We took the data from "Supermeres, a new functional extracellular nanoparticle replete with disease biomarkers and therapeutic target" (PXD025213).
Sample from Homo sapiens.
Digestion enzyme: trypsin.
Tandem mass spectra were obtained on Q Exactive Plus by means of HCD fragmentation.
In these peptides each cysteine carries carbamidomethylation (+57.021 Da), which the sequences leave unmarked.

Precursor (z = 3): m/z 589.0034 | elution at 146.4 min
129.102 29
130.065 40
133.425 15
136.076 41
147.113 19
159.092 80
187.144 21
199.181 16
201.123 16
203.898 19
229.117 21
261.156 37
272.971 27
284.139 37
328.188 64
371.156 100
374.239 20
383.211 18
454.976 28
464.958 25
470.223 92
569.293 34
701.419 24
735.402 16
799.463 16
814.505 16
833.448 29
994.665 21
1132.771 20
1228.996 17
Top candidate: (ac)-VNDVVPWVLDVILNK
Assignment confidence: fairly high
Theoretical neutral mass: 1763.9822 Da
Bonds covered: 8 of 14
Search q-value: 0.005
Protein's organism: Homo sapiens
Fragment matches: 129.10 -> y1-H2O; 147.11 -> y1; 159.09 -> immonium W; 201.12 -> internal LD-CO; 229.12 -> internal LD; 261.16 -> y2; 284.14 -> internal PW; 328.19 -> internal VLD; 371.16 -> b3; 374.24 -> y3; 470.22 -> b4; 569.29 -> b5; 701.42 -> y6; 814.51 -> y7